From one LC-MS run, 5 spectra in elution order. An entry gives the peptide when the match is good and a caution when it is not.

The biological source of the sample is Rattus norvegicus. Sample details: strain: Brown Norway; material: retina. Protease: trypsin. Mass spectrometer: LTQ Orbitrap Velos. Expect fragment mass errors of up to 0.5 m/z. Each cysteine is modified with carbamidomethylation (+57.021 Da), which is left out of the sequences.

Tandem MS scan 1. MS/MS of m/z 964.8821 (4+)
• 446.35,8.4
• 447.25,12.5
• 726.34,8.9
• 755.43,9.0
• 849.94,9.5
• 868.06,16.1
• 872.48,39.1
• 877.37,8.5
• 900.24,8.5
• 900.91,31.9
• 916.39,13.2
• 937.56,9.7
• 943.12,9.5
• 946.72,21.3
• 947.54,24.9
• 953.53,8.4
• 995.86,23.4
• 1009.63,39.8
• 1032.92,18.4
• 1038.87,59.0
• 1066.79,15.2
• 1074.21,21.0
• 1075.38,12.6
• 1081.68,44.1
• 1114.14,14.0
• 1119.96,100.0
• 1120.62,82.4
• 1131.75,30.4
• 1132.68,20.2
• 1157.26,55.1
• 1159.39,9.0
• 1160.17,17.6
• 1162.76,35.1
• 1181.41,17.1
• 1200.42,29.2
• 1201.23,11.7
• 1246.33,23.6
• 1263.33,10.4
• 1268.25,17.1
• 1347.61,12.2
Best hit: EEIQDEEDDDDYVDEGEEEEEEEEEGPRGEKR (strong)
Fragment matches: 726.34 -> b6-H2O, 916.39 -> y15^2+, 1009.63 -> y17^2+, 1038.87 -> y26^3+, 1074.21 -> y18^2+, 1081.68 -> y27^3+, 1119.96 -> y28^3+, 1131.75 -> y19^2+, 1162.76 -> y29^3+, 1181.41 -> y20^2+, 1200.42 -> b10-H2O or y30^3+

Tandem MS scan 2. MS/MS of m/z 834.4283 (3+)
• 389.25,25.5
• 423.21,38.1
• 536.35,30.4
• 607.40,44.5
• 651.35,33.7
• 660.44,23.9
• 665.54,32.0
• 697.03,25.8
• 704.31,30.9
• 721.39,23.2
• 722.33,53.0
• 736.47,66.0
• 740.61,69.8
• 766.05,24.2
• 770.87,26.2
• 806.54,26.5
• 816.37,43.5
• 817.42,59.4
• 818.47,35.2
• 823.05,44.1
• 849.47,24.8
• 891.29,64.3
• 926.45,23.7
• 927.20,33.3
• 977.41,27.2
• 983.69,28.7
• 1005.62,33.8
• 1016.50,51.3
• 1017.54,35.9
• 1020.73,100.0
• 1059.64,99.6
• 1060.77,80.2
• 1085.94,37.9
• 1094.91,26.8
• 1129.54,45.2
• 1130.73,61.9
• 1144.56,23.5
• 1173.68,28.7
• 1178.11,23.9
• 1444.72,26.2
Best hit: MQGTLEDQIIQANPLLEAFGNAK (strong)
Fragment matches: 389.25 -> y4, 536.35 -> y5, 607.40 -> y6, 660.44 -> b6, 722.33 -> b13^2+, 736.47 -> y7, 770.87 -> b14^2+, 849.47 -> y8, 983.69 -> b18^2+, 1016.50 -> b9, 1017.54 -> b9 M+1, 1059.64 -> y10, 1060.77 -> y10 M+1, 1085.94 -> b20^2+, 1129.54 -> b10, 1173.68 -> y11, 1178.11 -> b22^2+

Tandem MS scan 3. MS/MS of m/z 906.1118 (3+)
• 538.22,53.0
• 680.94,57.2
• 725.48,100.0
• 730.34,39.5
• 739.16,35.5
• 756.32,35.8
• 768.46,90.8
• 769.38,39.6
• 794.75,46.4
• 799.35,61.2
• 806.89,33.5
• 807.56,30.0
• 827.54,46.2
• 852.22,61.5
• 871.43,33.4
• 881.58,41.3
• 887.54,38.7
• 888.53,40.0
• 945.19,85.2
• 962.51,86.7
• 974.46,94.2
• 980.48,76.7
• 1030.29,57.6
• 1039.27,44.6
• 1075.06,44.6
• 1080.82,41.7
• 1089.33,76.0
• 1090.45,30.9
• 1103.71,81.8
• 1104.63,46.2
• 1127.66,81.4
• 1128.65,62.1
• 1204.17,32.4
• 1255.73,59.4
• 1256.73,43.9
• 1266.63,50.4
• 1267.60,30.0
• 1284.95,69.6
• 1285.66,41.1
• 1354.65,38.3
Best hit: VENGAWVAFEYPDFQGQQFILEK isolated at M+1 (strong)
Fragment matches: 725.48 -> y12^2+, 756.32 -> b7, 806.89 -> y13^2+, 827.54 -> b8, 871.43 -> y14^2+, 945.19 -> y15^2+, 962.51 -> y8, 974.46 -> b9, 980.48 -> y16^2+, 1030.29 -> y17^2+, 1103.71 -> b10, 1104.63 -> b10 M+1, 1266.63 -> b11, 1267.60 -> b11 M+1

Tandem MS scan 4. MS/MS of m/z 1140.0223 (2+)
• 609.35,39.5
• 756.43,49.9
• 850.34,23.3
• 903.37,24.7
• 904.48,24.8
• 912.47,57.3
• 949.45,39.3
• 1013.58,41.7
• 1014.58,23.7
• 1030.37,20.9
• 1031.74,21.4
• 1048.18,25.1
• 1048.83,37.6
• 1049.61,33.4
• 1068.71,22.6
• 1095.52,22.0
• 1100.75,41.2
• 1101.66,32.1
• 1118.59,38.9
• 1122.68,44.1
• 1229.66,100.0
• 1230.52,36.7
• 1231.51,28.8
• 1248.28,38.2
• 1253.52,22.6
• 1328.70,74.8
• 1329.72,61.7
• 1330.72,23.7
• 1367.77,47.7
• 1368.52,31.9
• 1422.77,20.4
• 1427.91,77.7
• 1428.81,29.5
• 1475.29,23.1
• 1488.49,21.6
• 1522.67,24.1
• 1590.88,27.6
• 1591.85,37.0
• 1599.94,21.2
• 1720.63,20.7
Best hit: RGDAGAEYVMESTGVFTTMEK (weak)
Fragment matches: 609.35 -> y5, 756.43 -> y6, 912.47 -> y8, 1013.58 -> y9, 1014.58 -> y9 M+1, 1100.75 -> y10, 1101.66 -> y10 M+1, 1229.66 -> y11, 1230.52 -> y11 M+1, 1367.77 -> b13

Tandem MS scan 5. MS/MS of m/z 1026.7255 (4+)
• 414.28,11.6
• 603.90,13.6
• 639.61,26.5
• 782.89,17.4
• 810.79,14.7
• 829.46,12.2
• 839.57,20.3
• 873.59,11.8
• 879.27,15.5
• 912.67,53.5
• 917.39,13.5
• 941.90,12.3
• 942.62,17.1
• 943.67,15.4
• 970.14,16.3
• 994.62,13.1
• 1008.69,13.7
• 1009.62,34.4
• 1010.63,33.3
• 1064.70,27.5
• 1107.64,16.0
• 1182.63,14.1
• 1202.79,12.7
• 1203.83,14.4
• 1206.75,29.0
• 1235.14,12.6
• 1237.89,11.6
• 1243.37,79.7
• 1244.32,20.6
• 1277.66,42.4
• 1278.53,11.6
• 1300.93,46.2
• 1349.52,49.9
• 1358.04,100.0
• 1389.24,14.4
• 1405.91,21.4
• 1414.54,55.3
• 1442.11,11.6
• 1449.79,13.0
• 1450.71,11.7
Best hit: AAFSCDKVDIVAINDPFIDLNYM(ox)VYMFQYDSTHGK (weak); alternatively AAFSCDKVDIVAINDPFIDLNYMVYM(ox)FQYDSTHGK (weak)
Fragment matches (first sequence): 603.90 -> b11^2+, 639.61 -> b12^2+, 810.79 -> b15^2+, 829.46 -> y20^3+, 879.27 -> b8, 917.39 -> y8-H2O, 994.62 -> b9, 1064.70 -> y17^2+, 1107.64 -> b10, 1206.75 -> b11, 1243.37 -> y20^2+, 1277.66 -> b12, 1278.53 -> b12 M+1, 1300.93 -> y21^2+, 1358.04 -> y22^2+, 1414.54 -> y23^2+, 1449.79 -> y24^2+